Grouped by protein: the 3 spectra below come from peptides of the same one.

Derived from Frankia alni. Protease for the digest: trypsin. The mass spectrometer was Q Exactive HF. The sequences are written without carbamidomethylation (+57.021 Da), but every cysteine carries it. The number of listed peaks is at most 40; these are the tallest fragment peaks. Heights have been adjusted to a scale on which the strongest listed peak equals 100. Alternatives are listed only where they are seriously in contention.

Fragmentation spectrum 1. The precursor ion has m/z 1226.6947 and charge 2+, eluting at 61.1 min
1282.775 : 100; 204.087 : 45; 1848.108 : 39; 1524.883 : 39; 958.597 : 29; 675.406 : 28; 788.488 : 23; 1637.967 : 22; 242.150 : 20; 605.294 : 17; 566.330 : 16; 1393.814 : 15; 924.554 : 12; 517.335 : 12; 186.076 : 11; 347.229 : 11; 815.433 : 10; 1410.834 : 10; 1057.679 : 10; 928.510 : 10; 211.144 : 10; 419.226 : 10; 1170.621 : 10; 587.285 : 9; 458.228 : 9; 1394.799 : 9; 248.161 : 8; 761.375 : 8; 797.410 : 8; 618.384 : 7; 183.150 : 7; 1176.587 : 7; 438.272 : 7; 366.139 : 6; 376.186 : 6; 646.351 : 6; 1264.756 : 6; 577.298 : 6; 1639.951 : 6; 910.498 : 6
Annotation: 248.161 y2; 347.229 y3; 517.335 y5; 618.384 y6; 675.406 y7; 788.488 y8; 958.597 y10; 1282.775 y13; 1410.834 y14; 1524.883 y15; 1637.967 y16; 1848.108 y18; 924.554 y18 2+; 242.150 b3; 605.294 b6; 815.433 b8; 928.510 b9; 1170.621 b11; 1264.756 y13-H2O; 1393.814 y14-NH3; 587.285 b6-H2O; 910.498 b9-H2O; 577.298 a6; 183.150 int. PI-CO; 211.144 int. PI; 376.186 int. LFD; 438.272 int. PIIN; 566.330 int. PIINQ
Shortlist:
1) GALFDTPIINQPQVGILGTGIVTK, high, 99%

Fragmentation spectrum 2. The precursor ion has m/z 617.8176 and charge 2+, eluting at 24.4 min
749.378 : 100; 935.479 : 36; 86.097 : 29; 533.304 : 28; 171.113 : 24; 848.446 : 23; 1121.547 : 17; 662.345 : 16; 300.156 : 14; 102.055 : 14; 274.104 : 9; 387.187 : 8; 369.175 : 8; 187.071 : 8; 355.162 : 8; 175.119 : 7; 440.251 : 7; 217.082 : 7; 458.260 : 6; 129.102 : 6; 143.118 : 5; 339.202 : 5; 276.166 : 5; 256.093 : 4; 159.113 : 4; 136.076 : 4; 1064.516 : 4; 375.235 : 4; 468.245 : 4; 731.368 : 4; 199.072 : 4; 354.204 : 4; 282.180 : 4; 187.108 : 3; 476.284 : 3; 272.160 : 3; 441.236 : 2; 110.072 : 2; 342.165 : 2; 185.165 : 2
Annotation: 175.119 y1; 276.166 y2; 375.235 y3; 476.284 y4; 533.304 y5; 662.345 y6; 749.378 y7; 848.446 y8; 935.479 y9; 468.245 y9 2+; 1064.516 y10; 1121.547 y11; 171.113 b2; 300.156 b3; 387.187 b4; 731.368 y7-H2O; 369.175 b4-H2O; 143.118 a2; 272.160 a3; 159.113 int. SV-CO; 187.071 int. GE; 187.108 int. SV; 199.072 int. ES-H2O; 217.082 int. ES; 256.093 int. GES-H2O; 274.104 int. GES; 86.097 L/I immonium; 102.055 E immonium
Shortlist:
1) LGESVSEGTVTR, high, 99%

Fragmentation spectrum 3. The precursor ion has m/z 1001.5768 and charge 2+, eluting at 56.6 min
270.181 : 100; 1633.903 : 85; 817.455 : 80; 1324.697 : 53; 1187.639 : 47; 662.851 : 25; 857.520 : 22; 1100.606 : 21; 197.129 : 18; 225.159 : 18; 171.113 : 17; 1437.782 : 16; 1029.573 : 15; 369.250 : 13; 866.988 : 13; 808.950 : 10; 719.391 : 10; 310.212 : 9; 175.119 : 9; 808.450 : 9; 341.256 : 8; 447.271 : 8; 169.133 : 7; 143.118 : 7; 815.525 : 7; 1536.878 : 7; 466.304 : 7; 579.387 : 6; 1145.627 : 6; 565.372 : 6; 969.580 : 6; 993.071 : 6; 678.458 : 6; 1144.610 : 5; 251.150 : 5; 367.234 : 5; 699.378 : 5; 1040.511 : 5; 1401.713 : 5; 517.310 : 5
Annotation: 175.119 y1; 517.310 y5; 857.520 y8; 1029.573 y10; 1100.606 y11; 1187.639 y12; 1324.697 y13; 662.851 y13 2+; 1437.782 y14; 719.391 y14 2+; 1633.903 y16; 817.455 y16 2+; 866.988 y17 2+; 171.113 b2; 270.181 b3; 369.250 b4; 466.304 b5; 565.372 b6; 678.458 b7; 1145.627 b12; 808.450 y16-H2O 2+; 143.118 a2; 341.256 a4; 993.071 p-NH3 2+; 169.133 int. VP-CO; 197.129 int. VP; 251.150 int. IH; 310.212 int. PVI; 447.271 int. PVIH; 808.950 y16-H2O 2+ iso1
Shortlist:
1) GLVVPVIHSAGDLNLTGLAR, high, 99%

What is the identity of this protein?
Dihydrolipoamide acetyltransferase component of pyruvate dehydrogenase complex (sucB, Q0RFF3).

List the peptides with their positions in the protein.
LGESVSEGTVTR (24-35), GLVVPVIHSAGDLNLTGLAR (368-387), GALFDTPIINQPQVGILGTGIVTK (420-443).

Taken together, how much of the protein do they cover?
Coverage by residue: 56 of 501 (11%).